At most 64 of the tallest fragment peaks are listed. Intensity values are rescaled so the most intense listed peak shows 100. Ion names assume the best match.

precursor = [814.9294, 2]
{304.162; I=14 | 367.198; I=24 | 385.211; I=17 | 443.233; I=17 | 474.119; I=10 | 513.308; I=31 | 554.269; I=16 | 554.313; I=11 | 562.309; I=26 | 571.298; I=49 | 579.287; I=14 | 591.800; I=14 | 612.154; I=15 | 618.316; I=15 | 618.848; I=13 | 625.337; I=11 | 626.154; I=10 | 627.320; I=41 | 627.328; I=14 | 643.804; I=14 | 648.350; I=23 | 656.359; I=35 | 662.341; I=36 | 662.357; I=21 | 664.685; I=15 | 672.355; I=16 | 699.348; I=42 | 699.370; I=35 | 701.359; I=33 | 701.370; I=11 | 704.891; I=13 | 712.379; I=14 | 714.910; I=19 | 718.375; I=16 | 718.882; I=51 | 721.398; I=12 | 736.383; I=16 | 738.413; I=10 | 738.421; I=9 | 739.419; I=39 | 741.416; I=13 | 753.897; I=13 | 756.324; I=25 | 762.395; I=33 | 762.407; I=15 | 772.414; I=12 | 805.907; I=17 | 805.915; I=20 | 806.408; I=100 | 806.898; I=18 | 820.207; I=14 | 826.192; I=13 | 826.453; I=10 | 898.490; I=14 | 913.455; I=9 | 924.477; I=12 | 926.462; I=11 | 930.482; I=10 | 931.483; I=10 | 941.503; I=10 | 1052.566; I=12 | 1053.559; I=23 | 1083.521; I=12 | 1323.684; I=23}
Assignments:
b4 443.233
b5-NH3 554.269
b5 571.298
b11-NH3(2+) 618.316
b12(2+) 662.341
b6 699.348
b13(2+) 718.882
b14-NH3(2+) 753.897
b14(2+) 762.395
precursor-H2O(2+) 805.915
precursor-NH3(2+) 806.408
y9-NH3 913.455
b8 924.477
y9 930.482
y9 iso1 931.483
b9 1052.566
b12 1323.684
Rank 1: RSQAQQPQKEAALSS (99%)
Modifications: none; Chemical formula: C66H113N23O25; Theoretical neutral mass: 1627.8278 Da; Mass error: +10.1 ppm; Bonds covered: 8 of 14; Organism: Mus musculus; Measured neutral mass: 1627.844 Da; Residues the ladder does not order: R1-A4, P7-Q8, E10-A12

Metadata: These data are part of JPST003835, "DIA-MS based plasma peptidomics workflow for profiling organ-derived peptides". organism=Mus musculus. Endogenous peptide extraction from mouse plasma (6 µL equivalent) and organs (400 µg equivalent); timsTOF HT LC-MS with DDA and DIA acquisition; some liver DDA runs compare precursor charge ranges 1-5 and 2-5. Conditions of this sample: material: liver; extract: endogenous peptide extract. The peptides were analyzed without enzymatic digestion. Run on timsTOF HT.